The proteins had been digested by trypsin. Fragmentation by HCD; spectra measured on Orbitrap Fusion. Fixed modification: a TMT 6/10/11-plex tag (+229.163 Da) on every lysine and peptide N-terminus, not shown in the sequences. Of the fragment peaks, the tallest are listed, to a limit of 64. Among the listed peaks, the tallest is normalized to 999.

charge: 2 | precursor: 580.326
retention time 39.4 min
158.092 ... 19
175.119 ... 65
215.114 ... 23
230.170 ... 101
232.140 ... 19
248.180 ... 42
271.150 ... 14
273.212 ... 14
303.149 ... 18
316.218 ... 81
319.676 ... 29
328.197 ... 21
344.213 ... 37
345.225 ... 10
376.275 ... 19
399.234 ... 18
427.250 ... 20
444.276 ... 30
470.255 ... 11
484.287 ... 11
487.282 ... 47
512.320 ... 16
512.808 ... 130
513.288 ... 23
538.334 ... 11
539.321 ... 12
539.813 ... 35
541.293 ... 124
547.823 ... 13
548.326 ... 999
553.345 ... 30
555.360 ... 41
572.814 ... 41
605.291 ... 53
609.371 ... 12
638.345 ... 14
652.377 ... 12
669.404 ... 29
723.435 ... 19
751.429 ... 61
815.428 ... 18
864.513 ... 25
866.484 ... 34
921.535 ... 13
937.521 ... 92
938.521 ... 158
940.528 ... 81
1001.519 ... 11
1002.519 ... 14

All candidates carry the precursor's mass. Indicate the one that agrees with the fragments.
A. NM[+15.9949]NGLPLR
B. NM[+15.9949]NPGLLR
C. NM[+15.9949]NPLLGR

(C)
Matched ions (b and y): 5 for A, 5 for B and 8 for C.

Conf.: secure
Interpreted peaks: 158.092 is y1-NH3, 175.119 is y1, 215.114 is y2-NH3, 230.170 is intact tag, 232.140 is y2, 316.218 is a1, 328.197 is y3-NH3, 344.213 is b1, 345.225 is y3, 427.250 is b2-CH4SO, 538.334 is y5-NH3, 541.293 is b3-CH4SO, 548.326 is parent-CH4SO^2, 555.360 is y5, 605.291 is b3, 638.345 is b4-CH4SO, 652.377 is y6-NH3, 669.404 is y6, 751.429 is b5-CH4SO, 815.428 is b5, 864.513 is b6-CH4SO, 921.535 is b7-CH4SO